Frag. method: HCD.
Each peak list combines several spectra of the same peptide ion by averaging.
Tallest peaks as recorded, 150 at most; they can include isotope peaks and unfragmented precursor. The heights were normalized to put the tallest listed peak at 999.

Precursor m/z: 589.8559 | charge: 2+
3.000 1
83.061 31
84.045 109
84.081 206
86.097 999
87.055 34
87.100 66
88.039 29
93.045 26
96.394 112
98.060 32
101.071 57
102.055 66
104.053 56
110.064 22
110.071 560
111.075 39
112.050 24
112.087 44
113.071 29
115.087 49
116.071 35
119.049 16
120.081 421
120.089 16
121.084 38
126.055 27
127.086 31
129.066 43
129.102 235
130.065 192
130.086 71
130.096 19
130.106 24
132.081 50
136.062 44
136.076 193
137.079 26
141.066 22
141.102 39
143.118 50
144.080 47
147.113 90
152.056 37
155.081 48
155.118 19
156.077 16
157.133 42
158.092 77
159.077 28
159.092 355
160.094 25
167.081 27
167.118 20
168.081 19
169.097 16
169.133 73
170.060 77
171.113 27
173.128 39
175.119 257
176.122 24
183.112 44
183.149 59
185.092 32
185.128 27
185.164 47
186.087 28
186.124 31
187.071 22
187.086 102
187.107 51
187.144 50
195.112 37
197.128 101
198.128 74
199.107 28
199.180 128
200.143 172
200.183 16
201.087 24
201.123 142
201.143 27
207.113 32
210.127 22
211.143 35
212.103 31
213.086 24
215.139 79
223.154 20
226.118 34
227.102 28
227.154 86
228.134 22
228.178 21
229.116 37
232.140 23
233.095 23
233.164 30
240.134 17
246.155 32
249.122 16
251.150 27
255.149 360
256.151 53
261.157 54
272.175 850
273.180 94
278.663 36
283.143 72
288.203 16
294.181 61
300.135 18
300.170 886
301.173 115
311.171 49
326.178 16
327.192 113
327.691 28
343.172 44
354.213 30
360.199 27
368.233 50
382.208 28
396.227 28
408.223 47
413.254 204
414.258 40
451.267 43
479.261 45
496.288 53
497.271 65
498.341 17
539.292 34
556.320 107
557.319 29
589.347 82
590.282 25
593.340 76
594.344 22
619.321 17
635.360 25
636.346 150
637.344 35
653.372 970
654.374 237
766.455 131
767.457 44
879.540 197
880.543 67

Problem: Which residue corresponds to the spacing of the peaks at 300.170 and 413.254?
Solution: With a residue mass of 113.084, leucine or isoleucine (L/I) matches the gap of 113.084.

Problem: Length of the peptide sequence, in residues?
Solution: Residues: 10.

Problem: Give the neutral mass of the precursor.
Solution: 1177.697 Da [(m/z − 1.00728) × 2].

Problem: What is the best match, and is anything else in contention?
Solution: WLLIPPVNAR
Estimated probability: 0.99

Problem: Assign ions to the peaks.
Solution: 175.119 y1, 246.155 y2, 360.199 y3, 556.320 y5, 278.663 y5++, 653.372 y6, 327.192 y6++, 766.455 y7, 879.540 y8, 300.170 b2, 413.254 b3, 158.092 y1-NH3, 343.172 y3-NH3, 539.292 y5-NH3, 636.346 y6-NH3, 272.175 a2, 167.118 internal PP-CO, 169.133 internal PV-CO, 183.149 internal IP-CO, 186.087 internal NA, 195.112 internal PP, 197.128 internal PV, 211.143 internal IP, 294.181 internal PPV, 311.171 internal PVN, 382.208 internal PVNA, 408.223 internal PPVN, 479.261 internal PPVNA, 86.097 L/I immonium, 87.055 N immonium, 112.087 R-NH3 immonium, 159.092 W immonium, 87.100 L/I immonium isotope, 160.094 W immonium isotope, 176.122 y1 isotope, 273.180 a2 isotope, 301.173 b2 isotope, 327.691 y6++ isotope, 414.258 b3 isotope, 557.319 y5 isotope, 637.344 y6-NH3 isotope, 654.374 y6 isotope, 767.457 y7 isotope, 880.543 y8 isotope

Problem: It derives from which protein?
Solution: Cellulose synthase catalytic subunit [UDP-forming] (bcsA, P37653), residues 7 to 16.

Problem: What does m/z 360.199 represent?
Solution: What appears at m/z 360.199 is y3, namely the last 3 residues (NAR), charge 1+.